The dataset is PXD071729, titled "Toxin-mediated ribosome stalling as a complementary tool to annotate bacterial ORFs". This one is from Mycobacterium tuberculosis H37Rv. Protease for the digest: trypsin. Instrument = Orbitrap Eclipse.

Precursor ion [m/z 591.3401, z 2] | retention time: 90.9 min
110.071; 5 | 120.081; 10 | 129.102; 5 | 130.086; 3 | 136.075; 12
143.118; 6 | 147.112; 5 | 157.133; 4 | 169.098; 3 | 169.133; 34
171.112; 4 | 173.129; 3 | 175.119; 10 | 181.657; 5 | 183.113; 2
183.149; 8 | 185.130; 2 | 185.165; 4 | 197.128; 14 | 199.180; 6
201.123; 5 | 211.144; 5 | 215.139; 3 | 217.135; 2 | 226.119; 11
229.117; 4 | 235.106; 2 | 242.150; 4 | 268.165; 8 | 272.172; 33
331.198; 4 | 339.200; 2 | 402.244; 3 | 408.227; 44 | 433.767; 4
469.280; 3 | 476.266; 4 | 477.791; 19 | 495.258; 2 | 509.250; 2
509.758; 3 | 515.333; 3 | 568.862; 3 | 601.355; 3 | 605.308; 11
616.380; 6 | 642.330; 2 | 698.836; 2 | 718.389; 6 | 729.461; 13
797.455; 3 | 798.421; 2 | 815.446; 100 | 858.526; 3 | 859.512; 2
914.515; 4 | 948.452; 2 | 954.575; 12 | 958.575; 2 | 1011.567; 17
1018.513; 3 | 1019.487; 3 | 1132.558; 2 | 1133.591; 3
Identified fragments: [(143.118, "a2"), (169.098, "int(AP)"), (169.133, "int(PV-28)"), (171.112, "b2"), (175.119, "y1"), (183.149, "int(PL-28)"), (197.128, "int(PV)"), (211.144, "int(PL)"), (268.165, "b3"), (408.227, "y7(2+)"), (476.266, "y4"), (605.308, "y5"), (718.389, "y6"), (798.421, "y7-17"), (815.446, "y7"), (914.515, "y8"), (1011.567, "y9")]
Ranking:
1. VAPVPLEIMGR, probability 99%
Modifications: none; Error: +1.5 ppm; Bond coverage: 7 of 10; Species: Mycobacterium tuberculosis; Observed mass: 1180.666 Da; Order not shown by the fragments: V1-A2, I8-G10